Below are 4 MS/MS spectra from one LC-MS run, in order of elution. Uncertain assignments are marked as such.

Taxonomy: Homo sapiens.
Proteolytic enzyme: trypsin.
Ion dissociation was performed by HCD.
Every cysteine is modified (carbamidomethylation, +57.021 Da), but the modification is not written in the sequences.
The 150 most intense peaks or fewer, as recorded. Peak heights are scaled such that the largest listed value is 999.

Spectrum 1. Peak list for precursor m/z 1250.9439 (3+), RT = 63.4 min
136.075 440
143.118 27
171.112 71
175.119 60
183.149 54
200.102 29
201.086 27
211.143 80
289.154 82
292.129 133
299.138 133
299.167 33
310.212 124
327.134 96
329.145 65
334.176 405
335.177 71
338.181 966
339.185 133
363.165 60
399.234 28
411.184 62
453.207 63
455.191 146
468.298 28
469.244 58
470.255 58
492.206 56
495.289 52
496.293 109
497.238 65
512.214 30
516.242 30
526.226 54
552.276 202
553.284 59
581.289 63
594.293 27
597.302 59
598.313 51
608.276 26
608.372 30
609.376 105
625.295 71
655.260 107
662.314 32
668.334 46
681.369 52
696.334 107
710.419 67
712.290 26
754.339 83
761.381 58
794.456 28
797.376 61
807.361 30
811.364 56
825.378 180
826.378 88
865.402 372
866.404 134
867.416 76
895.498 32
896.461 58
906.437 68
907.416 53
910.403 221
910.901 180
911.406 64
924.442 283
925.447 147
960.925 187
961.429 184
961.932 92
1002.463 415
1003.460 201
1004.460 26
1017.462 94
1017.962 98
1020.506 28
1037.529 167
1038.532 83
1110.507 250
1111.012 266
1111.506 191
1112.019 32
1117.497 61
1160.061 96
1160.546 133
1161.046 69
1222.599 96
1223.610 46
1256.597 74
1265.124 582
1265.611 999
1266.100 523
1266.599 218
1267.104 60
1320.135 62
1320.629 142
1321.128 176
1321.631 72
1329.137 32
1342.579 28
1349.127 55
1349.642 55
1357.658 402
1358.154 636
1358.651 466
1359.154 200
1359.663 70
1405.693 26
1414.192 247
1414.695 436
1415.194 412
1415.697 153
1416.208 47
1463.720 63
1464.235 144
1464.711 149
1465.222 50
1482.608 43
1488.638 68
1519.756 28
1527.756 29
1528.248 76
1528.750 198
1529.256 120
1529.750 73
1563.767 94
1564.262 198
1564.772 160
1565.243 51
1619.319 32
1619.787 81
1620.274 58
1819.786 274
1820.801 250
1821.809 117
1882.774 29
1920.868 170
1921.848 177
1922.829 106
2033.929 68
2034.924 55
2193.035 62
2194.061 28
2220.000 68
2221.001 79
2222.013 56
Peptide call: GIYYQAEVLGQPIVWITPYAFSHDHPTDVDYR - 0.99
Molecular formula: C176H248N42O50; Matched intensity: 76%; Organism: Homo sapiens; Measured neutral mass: 3749.810 Da; Order not shown by the fragments: G1-I2, P12-V14, P18-A20, F21-H23, P26-D28
Identified fragments: 338.181 -> y(2), 1358.154 -> y(23) 2+ isotope, 1265.124 -> y(21) 2+, 1358.651 -> y(23) 2+ 2nd isotope, 136.075 -> immonium Y, 1414.695 -> y(24) 2+ isotope, 1002.463 -> y(8), 1415.194 -> y(24) 2+ 2nd isotope, 334.176 -> b(3), 1357.658 -> y(23) 2+, 865.402 -> y(7), 924.442 -> b(8), 1819.786 -> y(15), 1111.012 -> y(18) 2+ isotope, 1820.801 -> y(15) isotope, 1110.507 -> y(18) 2+, 1414.192 -> y(24) 2+, 910.403 -> y(15) 2+, 552.276 -> y(4), 1003.460 -> y(8) isotope, 1359.154 -> y(23) 2+ 3rd isotope, 1528.750 -> y(26) 2+ isotope, 1564.262 -> y(27) 2+ isotope, 1111.506 -> y(18) 2+ 2nd isotope, 960.925 -> y(16) 2+, 961.429 -> y(16) 2+ isotope, 910.901 -> y(15) 2+ isotope, 825.378 -> b(7), 1321.128 -> y(22)-NH3 2+ isotope, 1920.868 -> y(16), 1037.529 -> b(9), 1564.772 -> y(27) 2+ 2nd isotope, 1415.697 -> y(24) 2+ 3rd isotope, 925.447 -> b(8) isotope, 455.191 -> int(YYQ), 1320.629 -> y(22)-NH3 2+, 866.404 -> y(7) isotope, 292.129 -> int(YQ), 299.138 -> int(YY-CO), 339.185 -> y(2) isotope, 310.212 -> int(PIV), 1529.256 -> y(26) 2+ 2nd isotope, 1821.809 -> y(15) 2nd isotope, 496.293 -> int(PIVW), 696.334 -> b(6), 609.376 -> int(PIVWI), 1017.962 -> y(17) 2+ isotope, 1222.599 -> b(11), 327.134 -> int(YY), 1563.767 -> y(27) 2+, 1017.462 -> y(17) 2+, 961.932 -> y(16) 2+ 2nd isotope, 826.378 -> b(7) isotope, 1038.532 -> b(9) isotope, 211.143 -> int(PI), 2221.001 -> y(18) isotope, 1528.248 -> y(26) 2+, 1256.597 -> y(21)-NH3 2+, 1529.750 -> y(26) 2+ 3rd isotope, 1321.631 -> y(22)-NH3 2+ 2nd isotope, 625.295 -> b(5), 335.177 -> b(3) isotope, 171.112 -> b(2), 1488.638 -> y(12), 2033.929 -> y(17), 906.437 -> b(8)-H2O, 2220.000 -> y(18), 710.419 -> int(PIVWIT), 497.238 -> b(4), 329.145 -> int(QAE), 911.406 -> y(15) 2+ 2nd isotope, 1463.720 -> y(25) 2+, 453.207 -> y(3), 1320.135 -> y(22)-H2O 2+, 1117.497 -> y(9), 797.376 -> a(7), 363.165 -> int(YQA), 175.119 -> y(1), 597.302 -> a(5), 553.284 -> y(4) isotope, 469.244 -> a(4), 2222.013 -> y(18) 2nd isotope, 492.206 -> int(YQAE), 1349.127 -> y(23)-NH3 2+, 2034.924 -> y(17) isotope, 183.149 -> int(PI-CO), 526.226 -> int(YYQA), 907.416 -> b(8)-NH3, 668.334 -> a(6), 1223.610 -> b(11) isotope, 1329.137 -> y(22) 2+, 807.361 -> b(7)-H2O, 200.102 -> int(QA), 1020.506 -> b(9)-NH3, 143.118 -> a(2), 201.086 -> int(AE), 1004.460 -> y(8) 2nd isotope, 608.276 -> b(5)-NH3

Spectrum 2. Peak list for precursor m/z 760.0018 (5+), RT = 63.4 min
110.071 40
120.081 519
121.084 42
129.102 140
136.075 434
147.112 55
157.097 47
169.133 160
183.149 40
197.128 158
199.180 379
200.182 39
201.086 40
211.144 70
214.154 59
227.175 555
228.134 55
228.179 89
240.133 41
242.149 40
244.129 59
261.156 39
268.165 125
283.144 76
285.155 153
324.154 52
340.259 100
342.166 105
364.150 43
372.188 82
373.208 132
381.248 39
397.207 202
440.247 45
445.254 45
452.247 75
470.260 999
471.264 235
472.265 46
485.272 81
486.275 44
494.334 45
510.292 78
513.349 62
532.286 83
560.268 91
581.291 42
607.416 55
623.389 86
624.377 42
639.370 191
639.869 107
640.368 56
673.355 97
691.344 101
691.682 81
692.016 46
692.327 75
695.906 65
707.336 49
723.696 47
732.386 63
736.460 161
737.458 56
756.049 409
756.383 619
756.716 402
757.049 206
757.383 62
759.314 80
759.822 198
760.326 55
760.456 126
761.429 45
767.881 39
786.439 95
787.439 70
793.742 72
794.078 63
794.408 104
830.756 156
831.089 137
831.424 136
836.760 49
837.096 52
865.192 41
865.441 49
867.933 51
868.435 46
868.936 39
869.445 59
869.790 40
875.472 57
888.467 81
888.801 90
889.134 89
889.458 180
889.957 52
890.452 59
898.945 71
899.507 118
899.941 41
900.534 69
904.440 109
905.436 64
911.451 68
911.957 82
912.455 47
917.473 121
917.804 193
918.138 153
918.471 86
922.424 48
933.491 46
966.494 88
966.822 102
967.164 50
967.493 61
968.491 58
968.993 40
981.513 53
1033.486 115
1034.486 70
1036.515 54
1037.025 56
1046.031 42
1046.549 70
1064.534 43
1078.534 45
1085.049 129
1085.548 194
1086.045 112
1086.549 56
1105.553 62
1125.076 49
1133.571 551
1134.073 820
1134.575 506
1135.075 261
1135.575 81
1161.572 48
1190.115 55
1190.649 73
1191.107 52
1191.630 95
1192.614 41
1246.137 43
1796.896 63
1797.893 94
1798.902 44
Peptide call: LLLPVAEYFSGVQLPPHLSPFVTEKEGDYVPPEK - 0.99
Molecular formula: C180H271N39O51; Matched intensity: 74%; Organism: Homo sapiens; Measured neutral mass: 3794.973 Da; Order not shown by the fragments: P4-A6, V12-Q13, H17-L18, P20-E24, G27-D28, Y29-V30, P32-E33
Identified fragments: 470.260 -> y(4), 1134.073 -> y(20) 2+ isotope, 756.383 -> y(20) 3+ isotope, 227.175 -> b(2), 1133.571 -> y(20) 2+, 120.081 -> immonium F, 1134.575 -> y(20) 2+ 2nd isotope, 136.075 -> immonium Y, 756.049 -> y(20) 3+, 756.716 -> y(20) 3+ 2nd isotope, 199.180 -> a(2), 1135.075 -> y(20) 2+ 3rd isotope, 471.264 -> y(4) isotope, 757.049 -> y(20) 3+ 3rd isotope, 397.207 -> int(PVAE), 1085.548 -> y(19) 2+ isotope, 917.804 -> y(25) 3+ isotope, 736.460 -> b(7), 169.133 -> int(PV-CO), 197.128 -> int(PV), 285.155 -> int(GVQ), 918.138 -> y(25) 3+ 2nd isotope, 129.102 -> y(1)-H2O, 373.208 -> y(3), 1085.049 -> y(19) 2+, 268.165 -> int(PVA), 917.473 -> y(25) 3+, 1033.486 -> y(9), 1086.045 -> y(19) 2+ 2nd isotope, 904.440 -> y(8), 794.408 -> y(21) 3+ 2nd isotope, 966.822 -> y(26) 3+ isotope, 691.344 -> y(18) 3+, 340.259 -> b(3), 560.268 -> int(PVAEY), 888.801 -> y(24) 3+ isotope, 228.179 -> b(2) isotope, 889.134 -> y(24) 3+ 2nd isotope, 966.494 -> y(26) 3+, 918.471 -> y(25) 3+ 3rd isotope, 532.286 -> int(PPHLS), 372.188 -> int(SGVQ), 911.957 -> y(16) 2+ isotope, 691.682 -> y(18) 3+ isotope, 888.467 -> y(24) 3+, 452.247 -> y(4)-H2O, 1190.649 -> b(11), 793.742 -> y(21) 3+, 211.144 -> int(LP), 1034.486 -> y(9) isotope, 911.451 -> y(16) 2+, 905.436 -> y(8) isotope, 794.078 -> y(21) 3+ isotope, 732.386 -> y(6), 967.493 -> y(26) 3+ 3rd isotope, 214.154 -> int(QL-CO), 869.445 -> y(23) 3+, 244.129 -> int(SGV), 1086.549 -> y(19) 2+ 3rd isotope, 1037.025 -> y(18) 2+ isotope, 737.458 -> b(7) isotope, 607.416 -> b(6), 1190.115 -> y(21) 2+, 147.112 -> y(1), 228.134 -> int(VQ), 1036.515 -> y(18) 2+, 324.154 -> int(PPE), 867.933 -> y(15) 2+, 967.164 -> y(26) 3+ 2nd isotope, 707.336 -> int(PVAEYF), 1161.572 -> y(10), 912.455 -> y(16) 2+ 2nd isotope, 157.097 -> int(GV), 723.696 -> y(19) 3+, 692.016 -> y(18) 3+ 2nd isotope, 472.265 -> y(4) 2nd isotope, 868.435 -> y(15) 2+ isotope, 445.254 -> int(LPPH), 364.150 -> int(AEY), 121.084 -> immonium F isotope, 581.291 -> y(10) 2+, 183.149 -> int(LP-CO), 110.071 -> immonium H, 242.149 -> int(QL), 201.086 -> int(AE), 868.936 -> y(15) 2+ 2nd isotope, 200.182 -> a(2) isotope, 381.248 -> int(LPVA)

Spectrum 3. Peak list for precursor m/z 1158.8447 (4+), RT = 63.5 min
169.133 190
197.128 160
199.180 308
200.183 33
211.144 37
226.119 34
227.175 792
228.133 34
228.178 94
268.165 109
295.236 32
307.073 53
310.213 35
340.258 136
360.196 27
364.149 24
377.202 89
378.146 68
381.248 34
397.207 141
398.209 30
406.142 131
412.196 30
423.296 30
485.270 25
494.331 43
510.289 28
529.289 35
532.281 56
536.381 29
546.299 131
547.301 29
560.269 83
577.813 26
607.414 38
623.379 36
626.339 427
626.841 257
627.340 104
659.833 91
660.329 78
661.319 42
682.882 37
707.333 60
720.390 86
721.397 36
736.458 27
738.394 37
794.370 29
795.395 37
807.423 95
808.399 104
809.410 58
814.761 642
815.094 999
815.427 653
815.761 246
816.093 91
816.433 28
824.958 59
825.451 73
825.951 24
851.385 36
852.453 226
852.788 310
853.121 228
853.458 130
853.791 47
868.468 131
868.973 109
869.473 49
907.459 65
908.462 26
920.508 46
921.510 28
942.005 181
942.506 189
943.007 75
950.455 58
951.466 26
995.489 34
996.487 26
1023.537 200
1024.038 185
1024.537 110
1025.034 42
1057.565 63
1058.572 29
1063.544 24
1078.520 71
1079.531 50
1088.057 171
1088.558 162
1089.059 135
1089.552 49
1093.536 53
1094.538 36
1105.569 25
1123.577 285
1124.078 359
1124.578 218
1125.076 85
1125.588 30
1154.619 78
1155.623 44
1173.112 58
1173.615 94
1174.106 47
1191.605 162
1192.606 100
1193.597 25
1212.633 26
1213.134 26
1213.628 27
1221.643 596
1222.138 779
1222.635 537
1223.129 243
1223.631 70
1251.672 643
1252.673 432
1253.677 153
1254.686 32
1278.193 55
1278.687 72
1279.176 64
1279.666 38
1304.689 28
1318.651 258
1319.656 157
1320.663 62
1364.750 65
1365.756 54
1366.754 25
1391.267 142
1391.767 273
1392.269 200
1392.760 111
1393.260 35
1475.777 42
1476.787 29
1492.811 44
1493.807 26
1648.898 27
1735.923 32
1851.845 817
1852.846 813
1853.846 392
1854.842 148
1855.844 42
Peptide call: CYVQPQWVFDSVN(+0.98)ARLLLPVAEYFSGVQLPPHLSPFVTEK - 0.35 / CYVQ(+0.98)PQWVFDSVNARLLLPVAEYFSGVQLPPHLSPFVTEK - 0.25 / CYVQPQ(+0.98)WVFDSVNARLLLPVAEYFSGVQLPPHLSPFVTEK - 0.25 / CYVQPQWVFDSVNARLLLPVAEYFSGVQLPPHLSPFVTEK isolated at M+1 - 0.10
Organism: Homo sapiens; Measured neutral mass: 4631.350 Da
Identified fragments, assuming the first: 815.094 -> y(22) 3+ isotope, 1851.845 -> b(15), 1852.846 -> b(15) isotope, 227.175 -> int(LL), 1222.138 -> y(22) 2+ isotope, 815.427 -> y(22) 3+ 2nd isotope, 1251.672 -> y(11), 814.761 -> y(22) 3+, 1221.643 -> y(22) 2+, 1222.635 -> y(22) 2+ 2nd isotope, 1252.673 -> y(11) isotope, 626.339 -> y(11) 2+, 1853.846 -> b(15) 2nd isotope, 1124.078 -> y(20) 2+ isotope, 852.788 -> y(23) 3+ isotope, 199.180 -> int(LL-CO), 1123.577 -> y(20) 2+, 1391.767 -> y(25) 2+ isotope, 626.841 -> y(11) 2+ isotope, 815.761 -> y(22) 3+ 3rd isotope, 1223.129 -> y(22) 2+ 3rd isotope, 853.121 -> y(23) 3+ 2nd isotope, 852.453 -> y(23) 3+, 1124.578 -> y(20) 2+ 2nd isotope, 1392.269 -> y(25) 2+ 2nd isotope, 1023.537 -> y(18) 2+, 169.133 -> int(PV-CO), 942.506 -> y(17) 2+ isotope, 1024.038 -> y(18) 2+ isotope, 942.005 -> y(17) 2+, 1088.057 -> y(19) 2+, 1088.558 -> y(19) 2+ isotope, 197.128 -> int(PV), 1253.677 -> y(11) 2nd isotope, 1854.842 -> b(15) 3rd isotope, 1391.267 -> y(25) 2+, 397.207 -> int(PVAE), 340.258 -> int(LLL), 1089.059 -> y(19) 2+ 2nd isotope, 868.468 -> y(16) 2+, 853.458 -> y(23) 3+ 3rd isotope, 1392.760 -> y(25) 2+ 3rd isotope, 1024.537 -> y(18) 2+ 2nd isotope, 868.973 -> y(16) 2+ isotope, 268.165 -> int(PVA), 627.340 -> y(11) 2+ 2nd isotope, 807.423 -> y(7), 1173.615 -> y(21) 2+ isotope, 228.178 -> int(LL) isotope, 377.202 -> y(3), 720.390 -> y(6), 1125.076 -> y(20) 2+ 3rd isotope, 560.269 -> int(PVAEY), 1154.619 -> y(10), 943.007 -> y(17) 2+ 2nd isotope, 1364.750 -> y(12), 1057.565 -> y(9), 824.958 -> y(15) 2+, 1173.112 -> y(21) 2+, 1365.756 -> y(12) isotope, 1089.552 -> y(19) 2+ 3rd isotope, 869.473 -> y(16) 2+ 2nd isotope, 920.508 -> y(8), 1492.811 -> y(13), 1155.623 -> y(10) isotope, 1025.034 -> y(18) 2+ 3rd isotope, 1475.777 -> y(13)-NH3, 682.882 -> y(12) 2+, 211.144 -> int(LP), 738.394 -> y(13)-NH3 2+, 721.397 -> y(6) isotope, 529.289 -> y(9) 2+, 310.213 -> int(LPV), 226.119 -> int(QP), 228.133 -> int(VQ), 381.248 -> int(LPVA), 200.183 -> int(LL-CO) isotope, 1735.923 -> y(16), 1254.686 -> y(11) 3rd isotope, 423.296 -> int(LLPV), 412.196 -> int(PQW), 398.209 -> int(PVAE) isotope, 1476.787 -> y(13)-NH3 isotope, 1058.572 -> y(9) isotope, 921.510 -> y(8) isotope, 1648.898 -> y(15), 1213.628 -> y(22)-H2O 2+ 2nd isotope, 1213.134 -> y(22)-H2O 2+ isotope, 577.813 -> y(10) 2+, 1212.633 -> y(22)-H2O 2+, 1493.807 -> y(13) isotope, 1366.754 -> y(12) 2nd isotope, 364.149 -> int(AEY)

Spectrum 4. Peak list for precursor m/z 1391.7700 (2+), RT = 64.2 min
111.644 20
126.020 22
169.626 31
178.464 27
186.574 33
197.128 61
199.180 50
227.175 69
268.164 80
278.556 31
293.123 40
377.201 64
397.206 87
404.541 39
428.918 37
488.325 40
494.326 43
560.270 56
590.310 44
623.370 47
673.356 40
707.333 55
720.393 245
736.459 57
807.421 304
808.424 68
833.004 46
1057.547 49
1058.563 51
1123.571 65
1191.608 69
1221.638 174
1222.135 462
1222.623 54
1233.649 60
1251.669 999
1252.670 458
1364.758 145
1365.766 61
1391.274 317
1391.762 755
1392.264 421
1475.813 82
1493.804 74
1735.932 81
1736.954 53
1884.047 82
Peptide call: LLLPVAEYFSGVQLPPHLSPFVTEK isolated at M+1 - 0.90
Molecular formula: C134H205N29O35; Matched intensity: 58%; Organism: Homo sapiens; Measured neutral mass: 2781.525 Da (M+1 peak); Order not shown by the fragments: P4-V5, A6-E7, Y8-F9, S10-Q13, P15-L18, P20-V22, T23-K25
Identified fragments: 1251.669 -> y(11), 1222.135 -> y(22) 2+ isotope, 1252.670 -> y(11) isotope, 807.421 -> y(7), 720.393 -> y(6), 1221.638 -> y(22) 2+, 1364.758 -> y(12), 397.206 -> int(PVAE), 1735.932 -> y(16), 268.164 -> int(PVA), 227.175 -> b(2), 808.424 -> y(7) isotope, 1123.571 -> y(20) 2+, 377.201 -> y(3), 1365.766 -> y(12) isotope, 197.128 -> int(PV), 1233.649 -> y(11)-H2O, 736.459 -> b(7), 560.270 -> int(PVAEY), 199.180 -> a(2)